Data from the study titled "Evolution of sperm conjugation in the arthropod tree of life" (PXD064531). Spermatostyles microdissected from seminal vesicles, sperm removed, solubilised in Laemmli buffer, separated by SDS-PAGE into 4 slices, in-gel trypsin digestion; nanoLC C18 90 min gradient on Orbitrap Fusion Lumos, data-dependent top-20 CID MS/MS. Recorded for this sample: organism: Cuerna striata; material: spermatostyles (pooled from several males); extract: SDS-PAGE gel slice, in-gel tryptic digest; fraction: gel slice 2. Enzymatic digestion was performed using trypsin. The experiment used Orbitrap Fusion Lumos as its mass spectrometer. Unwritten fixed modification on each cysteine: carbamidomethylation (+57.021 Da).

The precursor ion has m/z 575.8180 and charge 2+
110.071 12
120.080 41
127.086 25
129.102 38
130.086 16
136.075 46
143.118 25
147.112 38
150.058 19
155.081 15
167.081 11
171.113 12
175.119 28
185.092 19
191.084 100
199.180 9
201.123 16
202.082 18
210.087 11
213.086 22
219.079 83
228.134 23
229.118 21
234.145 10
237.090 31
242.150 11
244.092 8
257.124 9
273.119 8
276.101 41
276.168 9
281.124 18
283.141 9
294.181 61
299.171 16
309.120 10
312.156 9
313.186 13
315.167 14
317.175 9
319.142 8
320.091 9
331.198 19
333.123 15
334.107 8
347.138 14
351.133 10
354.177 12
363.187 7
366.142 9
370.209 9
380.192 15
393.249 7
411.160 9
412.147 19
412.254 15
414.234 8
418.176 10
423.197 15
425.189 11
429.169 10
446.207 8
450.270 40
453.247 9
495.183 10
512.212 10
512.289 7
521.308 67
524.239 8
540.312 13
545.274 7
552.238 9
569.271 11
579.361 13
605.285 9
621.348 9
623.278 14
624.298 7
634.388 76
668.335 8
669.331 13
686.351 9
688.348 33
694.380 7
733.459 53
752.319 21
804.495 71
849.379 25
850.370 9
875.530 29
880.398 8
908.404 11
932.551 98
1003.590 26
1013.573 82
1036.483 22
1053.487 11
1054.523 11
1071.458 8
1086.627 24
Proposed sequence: M(ox)AGAAVIAGVFK
Estimated probability: 99%
Theoretical neutral mass: 1149.6216 Da | Mass error: -0.1 ppm | Explained intensity: 51% | Bonds covered: 11 of 11 | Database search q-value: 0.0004 | Precursor neutral mass: 1149.621 Da | Specificity: one end was not made by the enzyme | Stretches of unproven order: none
Annotated peaks:
* 147.11 = y1
* 294.18 = y2
* 393.25 = y3
* 450.27 = y4
* 521.31 = y5
* 634.39 = y6
* 733.46 = y7
* 804.50 = y8
* 875.53 = y9
* 932.55 = y10
* 1003.59 = y11
* 219.08 = b2
* 276.10 = b3
* 347.14 = b4
* 418.18 = b5
* 129.10 = y1-H2O
* 130.09 = y1-NH3
* 276.17 = y2-H2O
* 155.08 = b2-CH4SO
* 283.14 = b4-CH4SO
* 354.18 = b5-CH4SO
* 453.25 = b6-CH4SO
* 191.08 = a2
* 319.14 = a4
* 143.12 = int. AV-CO
* 171.11 = int. AV
* 228.13 = int. AGV
* 242.15 = int. AAV
* 299.17 = int. GAAV
* 120.08 = F immonium